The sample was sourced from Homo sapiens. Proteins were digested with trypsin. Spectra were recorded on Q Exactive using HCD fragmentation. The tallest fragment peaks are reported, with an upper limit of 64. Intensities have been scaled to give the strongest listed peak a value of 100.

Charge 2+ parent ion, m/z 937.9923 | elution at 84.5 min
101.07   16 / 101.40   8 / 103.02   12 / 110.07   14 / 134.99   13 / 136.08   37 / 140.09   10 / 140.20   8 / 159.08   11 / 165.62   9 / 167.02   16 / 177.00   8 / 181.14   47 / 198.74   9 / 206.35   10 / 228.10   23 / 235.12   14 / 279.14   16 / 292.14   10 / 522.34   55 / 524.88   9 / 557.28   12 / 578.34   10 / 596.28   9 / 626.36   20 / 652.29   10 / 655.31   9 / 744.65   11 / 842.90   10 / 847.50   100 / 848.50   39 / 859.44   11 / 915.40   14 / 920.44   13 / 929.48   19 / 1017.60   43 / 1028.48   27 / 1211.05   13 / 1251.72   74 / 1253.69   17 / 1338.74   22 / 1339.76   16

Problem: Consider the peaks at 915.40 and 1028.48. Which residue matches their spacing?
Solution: The spacing of 113.08 matches leucine or isoleucine (L/I), whose residue mass is 113.08.

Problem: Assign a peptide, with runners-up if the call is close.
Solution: GTSYQSPHGIPIDLLDR(+6)
How sure: confident
Close rivals: none

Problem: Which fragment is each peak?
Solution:
* 847.50 = y7
* 1251.72 = y11
* 522.34 = y4
* 181.14 = y1
* 1017.60 = y9
* 136.08 = Y immonium
* 1028.48 = b10
* 228.10 = b3-18
* 1338.74 = y12
* 626.36 = y11^2
* 929.48 = precursor-17^2
* 279.14 = y2-17
* 101.07 = Q immonium
* 235.12 = PH internal
* 915.40 = b9
* 110.07 = H immonium
* 159.08 = b2